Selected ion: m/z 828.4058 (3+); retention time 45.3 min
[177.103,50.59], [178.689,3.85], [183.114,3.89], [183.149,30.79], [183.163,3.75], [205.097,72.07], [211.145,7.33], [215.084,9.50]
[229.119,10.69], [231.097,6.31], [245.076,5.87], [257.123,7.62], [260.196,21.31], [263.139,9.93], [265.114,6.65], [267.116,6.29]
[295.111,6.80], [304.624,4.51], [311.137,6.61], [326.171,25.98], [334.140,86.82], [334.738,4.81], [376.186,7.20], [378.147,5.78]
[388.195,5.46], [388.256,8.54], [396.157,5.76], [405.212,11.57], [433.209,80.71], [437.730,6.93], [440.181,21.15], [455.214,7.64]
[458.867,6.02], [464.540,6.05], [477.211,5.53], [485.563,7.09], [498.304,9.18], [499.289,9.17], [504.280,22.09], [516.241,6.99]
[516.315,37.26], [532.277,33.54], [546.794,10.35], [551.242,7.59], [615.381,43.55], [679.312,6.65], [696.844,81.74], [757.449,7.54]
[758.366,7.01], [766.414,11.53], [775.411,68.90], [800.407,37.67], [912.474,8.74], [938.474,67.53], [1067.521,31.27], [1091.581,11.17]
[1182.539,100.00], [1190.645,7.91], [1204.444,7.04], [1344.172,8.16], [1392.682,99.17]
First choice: [Carbamyl]-GLEVIYMIEPIDEYC[Carbamidomethyl]VQQLK, 0.90
Mods: carbamylation on the N-terminus and carbamidomethylation on C15 | Molecular formula: C111H175N25O35S2 | Monoisotopic mass: 2482.2124 Da | Share of listed intensity explained: 52% | Cleavages seen: 9 of 19 | From protein: Heat shock protein HSP 90-alpha (HSP90AA1, P07900) | Protein positions: 515-534 | Protein's organism: Homo sapiens | Neutral mass: 2482.196 Da | Residues whose order the peaks leave open: G1-E9, P10-I11, L19-K20
Marked peaks: 183.149 internal-PI-CO, 211.145 internal-PI, 229.119 internal-EV, 245.076 internal-DE, 257.123 internal-QQ, 260.196 y2+, 267.116 internal-YM-CO, 295.111 internal-YM, 326.171 internal-PID, 388.256 y3+, 455.214 internal-EPID, 498.304 y4-H2O+, 499.289 y4-NH3+, 516.315 y4+, 615.381 y5+, 696.844 y11++, 775.411 y6+, 938.474 y7+, 1067.521 y8+, 1182.539 y9+, 1392.682 y11+

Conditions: Derived from Homo sapiens. Sample details: run type: fraction series; strain: MHCC97H; material: cells; health: hepatocellular carcinoma; method: Q Exactive, data-dependent LC-MS/MS; fraction: fraction 5. The spectra were recorded with HCD fragmentation.